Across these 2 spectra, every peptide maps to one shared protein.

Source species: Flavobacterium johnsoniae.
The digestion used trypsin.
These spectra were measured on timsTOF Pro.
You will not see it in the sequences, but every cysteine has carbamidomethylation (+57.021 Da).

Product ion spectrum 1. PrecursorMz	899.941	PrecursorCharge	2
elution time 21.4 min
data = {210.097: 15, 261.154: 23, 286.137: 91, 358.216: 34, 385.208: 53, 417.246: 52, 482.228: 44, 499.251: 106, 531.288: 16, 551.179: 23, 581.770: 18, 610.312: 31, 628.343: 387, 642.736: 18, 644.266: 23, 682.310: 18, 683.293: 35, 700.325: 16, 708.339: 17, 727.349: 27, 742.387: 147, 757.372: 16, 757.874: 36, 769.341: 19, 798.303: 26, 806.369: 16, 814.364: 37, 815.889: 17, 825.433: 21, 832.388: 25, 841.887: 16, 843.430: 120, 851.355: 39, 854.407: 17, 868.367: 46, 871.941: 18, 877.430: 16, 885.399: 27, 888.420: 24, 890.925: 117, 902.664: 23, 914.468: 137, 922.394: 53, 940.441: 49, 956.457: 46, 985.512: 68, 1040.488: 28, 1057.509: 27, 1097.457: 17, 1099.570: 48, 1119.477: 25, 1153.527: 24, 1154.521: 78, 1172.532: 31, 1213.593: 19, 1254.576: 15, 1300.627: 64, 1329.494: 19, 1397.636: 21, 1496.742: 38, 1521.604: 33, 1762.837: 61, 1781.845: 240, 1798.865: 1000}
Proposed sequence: GLDVNSNNAATNPNGVNK
Estimated probability: 99%
Fragment assignments:
mz,ion
261.154,y2
286.137,b3
385.208,b4
417.246,y4
482.228,b5-NH3
499.251,b5
531.288,y5
628.343,y6
682.310,b7-H2O
683.293,b7-NH3
700.325,b7
742.387,y7
757.372,y15^2
806.369,y16-NH3^2
814.364,b8
825.433,y8-H2O
843.430,y8
868.367,b9-NH3
885.399,b9
890.925,p-H2O^2
914.468,y9
956.457,b10
985.512,y10
1153.527,b12-H2O
1154.521,b12-NH3
1213.593,y12
1300.627,y13
1397.636,y14-NH3
1798.865,p

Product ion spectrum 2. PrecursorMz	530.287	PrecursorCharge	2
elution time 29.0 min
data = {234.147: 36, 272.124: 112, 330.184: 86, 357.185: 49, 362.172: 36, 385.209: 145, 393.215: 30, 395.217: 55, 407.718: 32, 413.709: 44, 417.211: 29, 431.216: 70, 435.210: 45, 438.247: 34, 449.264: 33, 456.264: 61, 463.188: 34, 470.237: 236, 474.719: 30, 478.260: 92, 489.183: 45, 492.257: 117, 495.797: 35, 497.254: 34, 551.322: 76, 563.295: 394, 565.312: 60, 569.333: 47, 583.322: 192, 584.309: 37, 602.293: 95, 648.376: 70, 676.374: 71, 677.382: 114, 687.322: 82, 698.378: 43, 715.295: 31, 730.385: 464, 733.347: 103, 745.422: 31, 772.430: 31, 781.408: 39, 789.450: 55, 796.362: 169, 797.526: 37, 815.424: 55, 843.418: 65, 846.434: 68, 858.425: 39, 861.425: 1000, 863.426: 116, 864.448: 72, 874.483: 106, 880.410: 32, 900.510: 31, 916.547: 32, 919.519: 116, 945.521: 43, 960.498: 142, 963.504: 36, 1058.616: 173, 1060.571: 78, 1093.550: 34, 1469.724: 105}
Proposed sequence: VVMFLGEHK
Estimated probability: 99%
Fragment assignments:
mz,ion
330.184,b3
357.185,y6-NH3^2
431.216,y7^2
470.237,y4
565.312,y5-H2O
583.322,y5
730.385,y6
843.418,y7-H2O
861.425,y7
960.498,y8

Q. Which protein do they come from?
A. Outer membrane protein beta-barrel domain-containing protein (Fjoh_1311, A5FKD0).

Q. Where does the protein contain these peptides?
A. VVMFLGEHK (141-149), GLDVNSNNAATNPNGVNK (265-282).

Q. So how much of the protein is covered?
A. Coverage by residue: 27 of 308 (9%).